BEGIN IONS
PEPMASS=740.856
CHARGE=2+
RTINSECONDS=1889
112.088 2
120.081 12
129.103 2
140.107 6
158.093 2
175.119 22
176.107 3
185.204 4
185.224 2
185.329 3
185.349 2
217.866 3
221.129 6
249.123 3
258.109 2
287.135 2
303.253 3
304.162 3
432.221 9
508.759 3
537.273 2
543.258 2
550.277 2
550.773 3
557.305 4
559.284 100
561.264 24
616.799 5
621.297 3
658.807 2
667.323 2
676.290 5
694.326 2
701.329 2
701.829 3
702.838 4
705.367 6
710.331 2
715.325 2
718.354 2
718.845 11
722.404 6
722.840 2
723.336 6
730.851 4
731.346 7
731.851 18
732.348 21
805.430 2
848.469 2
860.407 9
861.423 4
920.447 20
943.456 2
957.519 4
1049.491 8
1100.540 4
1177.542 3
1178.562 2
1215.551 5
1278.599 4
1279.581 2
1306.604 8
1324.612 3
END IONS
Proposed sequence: FTDTRK[Propionyl]DEQER
Confidence in the match: fairly confident
PTMs: propionylation on K6 | Molecular formula: C61H97N19O24 | Explained intensity: 75% | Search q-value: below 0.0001 | Precursor neutral mass: 1479.697 Da | Residues whose order the peaks leave open: none
Ion assignments:
y1: 175.119
y2: 304.162
y3: 432.221
y4: 561.264
y5: 676.290
y6: 860.407
y7^2+: 508.759
y8^2+: 559.284
y9^2+: 616.799
y10^2+: 667.323
b2: 249.123
b5: 621.297
b6: 805.430
b7: 920.447
b8: 1049.491
b9: 1177.542
b10: 1306.604
y1-NH3: 158.093
y2-NH3: 287.135
y4-H2O: 543.258
y8-NH3: 1100.540
y8-H2O^2+: 550.277
y8-NH3^2+: 550.773
y9-NH3: 1215.551
y10-NH3^2+: 658.807
a2: 221.129
a10: 1278.599
p-H2O^2+: 731.851
p-NH3^2+: 732.348
int EQ: 258.109
int DTRK[Propionyl]: 557.305
Imm-R-NH3: 112.088
Imm-F: 120.081

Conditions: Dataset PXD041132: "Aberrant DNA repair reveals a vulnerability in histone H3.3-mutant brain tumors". Origin (species): Homo sapiens. Sample conditions: strain: U2OS; material: cells (histone gel bands from total extract). Protease used: trypsin. MS/MS on Q Exactive HF, fragmentation by HCD.